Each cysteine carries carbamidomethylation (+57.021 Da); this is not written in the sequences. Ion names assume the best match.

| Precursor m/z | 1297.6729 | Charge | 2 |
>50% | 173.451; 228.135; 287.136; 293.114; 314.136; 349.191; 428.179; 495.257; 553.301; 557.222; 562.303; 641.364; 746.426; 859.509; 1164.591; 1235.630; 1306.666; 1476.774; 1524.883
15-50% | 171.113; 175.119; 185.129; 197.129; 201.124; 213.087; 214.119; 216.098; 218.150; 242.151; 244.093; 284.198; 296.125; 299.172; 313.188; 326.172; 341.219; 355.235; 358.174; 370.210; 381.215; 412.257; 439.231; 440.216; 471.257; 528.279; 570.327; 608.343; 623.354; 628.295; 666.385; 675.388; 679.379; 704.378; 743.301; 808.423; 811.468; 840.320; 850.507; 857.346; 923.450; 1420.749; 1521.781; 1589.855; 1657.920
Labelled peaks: 201.12 y2-NH3; 214.12 b2; 218.15 y2; 349.19 y3; 562.30 y5; 675.39 y6; 746.43 y7; 859.51 y8; 1524.88 y14
Rank 1: VNPTDNEWNPDILNILALNVMAK
Posterior probability: 90%
Alternative assignments: none found
Error: +3.9 ppm | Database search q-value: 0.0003 | Residues the ladder does not order: V1-N2, P3-N9, P10-I15, N19-V20, A22-K23

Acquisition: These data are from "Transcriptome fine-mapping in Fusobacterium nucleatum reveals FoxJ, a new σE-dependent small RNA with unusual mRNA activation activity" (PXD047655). Source organism: Fusobacterium nucleatum subsp. nucleatum ATCC 23726. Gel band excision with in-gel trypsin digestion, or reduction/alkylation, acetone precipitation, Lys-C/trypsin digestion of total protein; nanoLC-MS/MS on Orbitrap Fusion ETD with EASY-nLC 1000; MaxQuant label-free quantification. Conditions of this sample: strain: ATCC 23726; material: cells; genome: NZ_CP028109.1. The peptides result from digestion with trypsin. MS instrument: Orbitrap Fusion | fragmentation: HCD.